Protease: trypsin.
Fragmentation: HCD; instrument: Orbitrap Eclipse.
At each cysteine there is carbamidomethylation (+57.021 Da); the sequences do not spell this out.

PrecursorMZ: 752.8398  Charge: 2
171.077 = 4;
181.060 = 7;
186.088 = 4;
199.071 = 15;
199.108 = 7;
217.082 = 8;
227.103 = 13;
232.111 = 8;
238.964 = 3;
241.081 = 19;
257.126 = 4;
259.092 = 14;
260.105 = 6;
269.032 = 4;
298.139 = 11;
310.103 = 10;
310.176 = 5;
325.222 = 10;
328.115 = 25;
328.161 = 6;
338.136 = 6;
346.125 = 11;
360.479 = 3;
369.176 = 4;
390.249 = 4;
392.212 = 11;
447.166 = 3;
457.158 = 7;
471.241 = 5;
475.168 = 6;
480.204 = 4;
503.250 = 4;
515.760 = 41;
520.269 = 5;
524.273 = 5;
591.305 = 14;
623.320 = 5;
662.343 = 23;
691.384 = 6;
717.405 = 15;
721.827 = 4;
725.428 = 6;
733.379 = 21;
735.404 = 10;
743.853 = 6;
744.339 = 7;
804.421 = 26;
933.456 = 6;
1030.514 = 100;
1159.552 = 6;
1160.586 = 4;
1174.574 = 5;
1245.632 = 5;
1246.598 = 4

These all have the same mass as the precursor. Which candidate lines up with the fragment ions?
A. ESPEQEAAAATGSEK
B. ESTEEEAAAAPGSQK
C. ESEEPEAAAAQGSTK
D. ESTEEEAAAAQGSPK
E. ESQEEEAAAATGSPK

C
Matched b and y ions stand at 1 for A, 2 for B, 13 for C, 2 for D and 1 for E.

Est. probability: 0.99
Fragment matches: {"1030.514": "y11", "515.760": "y11(2+)", "804.421": "y9", "328.115": "b3-H2O", "662.343": "y7", "733.379": "y8", "241.081": "internal-EE-H2O", "199.071": "b2-H2O", "591.305": "y6", "259.092": "internal-EE", "227.103": "internal-EP", "346.125": "b3", "298.139": "internal-PEA", "392.212": "y4", "217.082": "b2", "457.158": "b4-H2O", "199.108": "internal-EP-CO", "933.456": "y10", "1159.552": "y12", "475.168": "b4", "328.161": "internal-AAQG", "520.269": "y5", "369.176": "internal-PEAA", "186.088": "internal-QG", "503.250": "y5-NH3"}